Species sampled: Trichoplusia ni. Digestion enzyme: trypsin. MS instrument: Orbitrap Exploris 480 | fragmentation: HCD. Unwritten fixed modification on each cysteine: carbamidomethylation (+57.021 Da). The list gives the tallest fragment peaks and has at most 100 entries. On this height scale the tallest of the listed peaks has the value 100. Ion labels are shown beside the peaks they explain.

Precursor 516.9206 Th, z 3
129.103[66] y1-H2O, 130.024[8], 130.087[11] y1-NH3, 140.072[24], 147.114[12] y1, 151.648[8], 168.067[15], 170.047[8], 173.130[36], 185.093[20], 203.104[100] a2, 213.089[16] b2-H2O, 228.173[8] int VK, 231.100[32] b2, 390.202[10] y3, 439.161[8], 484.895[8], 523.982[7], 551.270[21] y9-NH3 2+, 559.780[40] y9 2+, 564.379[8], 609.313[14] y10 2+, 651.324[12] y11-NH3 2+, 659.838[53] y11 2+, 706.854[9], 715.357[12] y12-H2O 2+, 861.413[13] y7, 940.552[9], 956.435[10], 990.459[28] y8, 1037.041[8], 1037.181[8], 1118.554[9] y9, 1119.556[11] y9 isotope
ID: TETVKEDNNKNEK [99%]
Modified residues: none
Precursor error: -1.8 ppm
Intensity explained: 71%
Cleavages seen: 7 of 12
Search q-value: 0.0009
From protein: Eukaryotic translation initiation factor 4 gamma 3 isoform X1 (LOC113495640, A0A7E5VPR5)
Residues: 759-771
Species: Trichoplusia ni